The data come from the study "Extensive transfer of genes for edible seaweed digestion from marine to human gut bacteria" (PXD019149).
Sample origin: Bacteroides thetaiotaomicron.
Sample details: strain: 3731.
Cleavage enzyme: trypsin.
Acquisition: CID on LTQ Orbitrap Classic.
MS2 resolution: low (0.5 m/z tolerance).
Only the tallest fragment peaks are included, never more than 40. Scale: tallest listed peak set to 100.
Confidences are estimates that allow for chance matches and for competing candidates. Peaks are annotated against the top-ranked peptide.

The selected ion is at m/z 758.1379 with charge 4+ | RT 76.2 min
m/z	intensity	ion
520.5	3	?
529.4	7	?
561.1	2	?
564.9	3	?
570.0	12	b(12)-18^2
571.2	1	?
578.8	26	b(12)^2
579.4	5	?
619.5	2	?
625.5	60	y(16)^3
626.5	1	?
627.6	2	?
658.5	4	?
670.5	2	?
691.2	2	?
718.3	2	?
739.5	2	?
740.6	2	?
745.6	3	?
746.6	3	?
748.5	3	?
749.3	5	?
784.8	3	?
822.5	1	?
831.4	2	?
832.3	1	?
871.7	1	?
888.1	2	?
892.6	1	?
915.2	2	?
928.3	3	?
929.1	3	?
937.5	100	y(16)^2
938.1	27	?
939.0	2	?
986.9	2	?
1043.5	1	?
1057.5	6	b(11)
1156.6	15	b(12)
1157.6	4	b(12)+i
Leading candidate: GGTATVDKIDVVPN[Deamidated]GWGTPLEVFEHVYK - more likely than not
Measured neutral mass: 3028.522 Da